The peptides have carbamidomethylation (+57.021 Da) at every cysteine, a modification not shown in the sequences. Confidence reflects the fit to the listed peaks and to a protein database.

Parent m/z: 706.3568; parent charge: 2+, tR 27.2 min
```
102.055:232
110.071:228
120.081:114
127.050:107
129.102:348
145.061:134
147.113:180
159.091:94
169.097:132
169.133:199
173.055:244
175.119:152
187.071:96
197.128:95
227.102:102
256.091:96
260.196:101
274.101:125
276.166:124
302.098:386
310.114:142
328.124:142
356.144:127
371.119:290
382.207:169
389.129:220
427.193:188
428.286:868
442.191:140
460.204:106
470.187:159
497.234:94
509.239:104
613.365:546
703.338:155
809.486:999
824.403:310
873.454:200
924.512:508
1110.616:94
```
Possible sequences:
- N[+0.9840]GESVDPVGQPALK	99%
PTMs: deamidation on N1
Formula: C60H98N16O23
Theoretical neutral mass: 1410.6991 Da
Intensity explained: 69%
Cleavages seen: 9 of 13
Organism: Homo sapiens
Order taken from the database: N1-G2, P7-V8, G9-Q10, P11-A12
Fragment annotation: 147.113 [y1]; 260.196 [y2]; 428.286 [y4]; 613.365 [y6]; 809.486 [y8]; 924.512 [y9]; 1110.616 [y11]; 173.055 [b2]; 302.098 [b3]; 389.129 [b4]; 129.102 [y1-H2O]; 371.119 [b4-H2O]; 470.187 [b5-H2O]; 145.061 [a2]; 274.101 [a3]; 169.097 [int(PA)]; 169.133 [int(PV-CO)]; 187.071 [int(GE)]; 197.128 [int(PV)]; 382.207 [int(PVGQ)]; 102.055 [imm. E]

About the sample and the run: The sample originates from Homo sapiens. The sample: run type: fraction series; strain: MHCC97H; material: cells; health: hepatocellular carcinoma; method: Q Exactive, data-dependent LC-MS/MS. Note that fragmentation was by HCD.